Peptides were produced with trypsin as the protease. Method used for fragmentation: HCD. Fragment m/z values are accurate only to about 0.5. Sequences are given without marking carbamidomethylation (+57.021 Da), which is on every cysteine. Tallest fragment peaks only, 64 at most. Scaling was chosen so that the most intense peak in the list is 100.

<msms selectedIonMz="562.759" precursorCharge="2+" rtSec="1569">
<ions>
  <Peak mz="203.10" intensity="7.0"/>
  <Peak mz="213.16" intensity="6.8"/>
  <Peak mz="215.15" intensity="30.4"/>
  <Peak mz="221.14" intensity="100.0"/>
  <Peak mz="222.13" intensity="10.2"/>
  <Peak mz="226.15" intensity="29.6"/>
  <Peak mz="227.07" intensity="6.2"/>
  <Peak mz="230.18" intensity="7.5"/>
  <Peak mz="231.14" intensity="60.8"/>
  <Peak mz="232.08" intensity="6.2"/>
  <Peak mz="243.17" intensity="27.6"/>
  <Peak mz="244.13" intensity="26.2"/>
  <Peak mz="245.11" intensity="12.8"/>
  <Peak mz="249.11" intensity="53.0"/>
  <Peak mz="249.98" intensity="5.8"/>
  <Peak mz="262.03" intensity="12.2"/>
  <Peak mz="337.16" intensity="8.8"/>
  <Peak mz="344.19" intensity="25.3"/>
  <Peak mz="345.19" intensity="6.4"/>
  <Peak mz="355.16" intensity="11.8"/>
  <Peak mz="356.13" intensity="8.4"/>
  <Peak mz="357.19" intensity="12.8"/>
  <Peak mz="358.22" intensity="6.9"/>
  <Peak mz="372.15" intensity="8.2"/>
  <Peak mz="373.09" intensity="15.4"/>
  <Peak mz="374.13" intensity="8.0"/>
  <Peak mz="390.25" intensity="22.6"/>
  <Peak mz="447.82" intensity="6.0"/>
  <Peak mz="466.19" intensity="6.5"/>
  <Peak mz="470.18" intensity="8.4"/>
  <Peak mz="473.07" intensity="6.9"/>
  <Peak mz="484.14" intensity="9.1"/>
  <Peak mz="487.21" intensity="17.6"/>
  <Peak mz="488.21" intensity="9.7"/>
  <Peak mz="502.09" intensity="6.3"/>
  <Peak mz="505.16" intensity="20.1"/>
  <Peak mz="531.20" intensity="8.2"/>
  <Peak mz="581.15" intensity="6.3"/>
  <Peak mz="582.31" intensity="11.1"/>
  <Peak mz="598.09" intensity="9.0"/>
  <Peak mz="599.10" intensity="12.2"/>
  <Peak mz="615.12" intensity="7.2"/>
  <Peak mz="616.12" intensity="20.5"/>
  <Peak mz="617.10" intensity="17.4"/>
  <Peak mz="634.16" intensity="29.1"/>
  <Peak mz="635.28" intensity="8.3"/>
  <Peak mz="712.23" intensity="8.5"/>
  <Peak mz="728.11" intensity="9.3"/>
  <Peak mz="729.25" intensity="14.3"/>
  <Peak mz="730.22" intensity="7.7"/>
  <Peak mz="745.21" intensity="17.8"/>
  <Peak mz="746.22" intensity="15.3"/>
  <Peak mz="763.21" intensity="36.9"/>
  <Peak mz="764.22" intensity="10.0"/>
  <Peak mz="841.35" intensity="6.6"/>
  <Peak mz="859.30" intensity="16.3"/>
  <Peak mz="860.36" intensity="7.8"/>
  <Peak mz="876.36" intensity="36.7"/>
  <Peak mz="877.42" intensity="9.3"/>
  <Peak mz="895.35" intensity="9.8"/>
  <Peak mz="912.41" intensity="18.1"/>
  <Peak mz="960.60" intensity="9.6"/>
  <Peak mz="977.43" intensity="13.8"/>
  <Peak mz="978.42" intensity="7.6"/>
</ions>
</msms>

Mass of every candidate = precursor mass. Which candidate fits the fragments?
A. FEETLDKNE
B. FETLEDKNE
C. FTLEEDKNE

FTLEEDKNE, candidate C.

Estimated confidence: 0.99
What each peak is:
262.03	y2 +NE
390.25	y3 +K
505.16	y4 +D
634.16	y5 +E
763.21	y6 +E
876.36	y7 +L
249.11	b2 +FT
372.15	y3-H2O
487.21	y4-H2O
859.30	y7-NH3
231.14	b2-H2O
344.19	b3-H2O
473.07	b4-H2O
221.14	a2
373.09	y3-NH3 or y6-H2O 2+
977.43	y8 or b8
635.28	y5 isotope
764.22	y6 isotope
860.36	y7-NH3 isotope
877.42	y7 isotope